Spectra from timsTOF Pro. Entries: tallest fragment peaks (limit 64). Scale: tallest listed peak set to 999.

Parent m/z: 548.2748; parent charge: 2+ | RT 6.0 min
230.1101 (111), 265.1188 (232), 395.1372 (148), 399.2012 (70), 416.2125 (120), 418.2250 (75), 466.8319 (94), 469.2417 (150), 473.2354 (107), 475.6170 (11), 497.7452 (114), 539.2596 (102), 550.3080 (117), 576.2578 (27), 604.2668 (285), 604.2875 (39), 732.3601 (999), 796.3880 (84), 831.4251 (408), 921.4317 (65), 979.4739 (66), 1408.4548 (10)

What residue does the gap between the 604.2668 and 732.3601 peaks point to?
Observed difference: 128.0933. Matching residue: lysine (K). Residue mass: 128.0950.

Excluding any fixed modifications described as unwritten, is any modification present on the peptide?
None.

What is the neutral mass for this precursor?
In daltons, 1094.535, from (m/z − 1.00728) × 2.

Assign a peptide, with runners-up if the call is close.
TYVKGQEDR
P(correct): 99%

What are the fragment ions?
* 604.2668 = y5
* 732.3601 = y6
* 831.4251 = y7
* 416.2125 = y7++
* 497.7452 = y8++
* 265.1188 = b2
* 921.4317 = b8
* 539.2596 = precursor-H2O++